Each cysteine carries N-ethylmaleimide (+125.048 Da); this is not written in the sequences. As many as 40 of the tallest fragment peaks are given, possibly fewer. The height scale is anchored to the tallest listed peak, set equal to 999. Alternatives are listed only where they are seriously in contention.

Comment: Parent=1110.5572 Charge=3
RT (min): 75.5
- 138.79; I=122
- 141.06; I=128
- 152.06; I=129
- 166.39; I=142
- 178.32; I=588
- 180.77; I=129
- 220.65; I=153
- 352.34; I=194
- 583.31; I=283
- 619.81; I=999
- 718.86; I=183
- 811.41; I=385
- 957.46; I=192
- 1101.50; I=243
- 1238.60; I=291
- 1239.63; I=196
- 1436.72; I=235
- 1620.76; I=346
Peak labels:
ion	m/z
b6	583.31
y12++	619.81
y14++	718.86
y9	957.46
y12	1238.60
y14	1436.72
y16	1620.76
Match: AVESPVPLSTSPMAIAASPSPTPPSPTSPSSPER
Confidence in the match: tentative, 60%
Neutral mass: 3328.650 Da

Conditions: Organisms in this study: Yarrowia lipolytica and Rhodotorula toruloides. Experimental condition: strain: IFO0880; material: cells; method: label-free data-dependent acquisition, Orbitrap Fusion Lumos. Cleaved with trypsin. Fragmentation used: HCD.